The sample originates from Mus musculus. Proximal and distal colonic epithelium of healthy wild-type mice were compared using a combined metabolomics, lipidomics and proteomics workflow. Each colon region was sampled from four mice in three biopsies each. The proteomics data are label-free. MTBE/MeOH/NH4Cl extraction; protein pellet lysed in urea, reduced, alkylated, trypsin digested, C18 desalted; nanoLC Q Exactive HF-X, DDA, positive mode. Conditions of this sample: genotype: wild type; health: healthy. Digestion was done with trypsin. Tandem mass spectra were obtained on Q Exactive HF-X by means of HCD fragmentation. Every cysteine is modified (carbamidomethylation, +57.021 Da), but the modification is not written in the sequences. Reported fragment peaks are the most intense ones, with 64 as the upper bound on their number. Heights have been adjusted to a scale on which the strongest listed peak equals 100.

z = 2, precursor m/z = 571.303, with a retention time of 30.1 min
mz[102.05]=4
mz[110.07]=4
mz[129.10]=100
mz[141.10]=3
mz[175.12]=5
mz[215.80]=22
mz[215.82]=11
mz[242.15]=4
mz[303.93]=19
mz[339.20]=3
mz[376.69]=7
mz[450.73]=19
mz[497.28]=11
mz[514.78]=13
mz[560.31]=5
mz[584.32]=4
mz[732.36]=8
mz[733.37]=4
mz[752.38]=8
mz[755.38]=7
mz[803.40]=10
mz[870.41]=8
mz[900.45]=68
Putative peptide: [+42.0106]-AKPAGDAAVGSR, 0.99
Molecular formula: C47H80N16O17
Source protein: tRNA endonuclease ANKZF1 (Ankzf1, Q80UU1)
Species: Mus musculus
What each peak is:
- y_1 +R, 175.12
- y_6, 560.31
- y_8 +GD, 732.36
- y_9 +A, 803.40
- y_10 +P, 900.45
- y_10 2+, 450.73
- y_11 2+ +K, 514.78
- b_2 +[+42.0106]-AK, 242.15
- b_3 +P, 339.20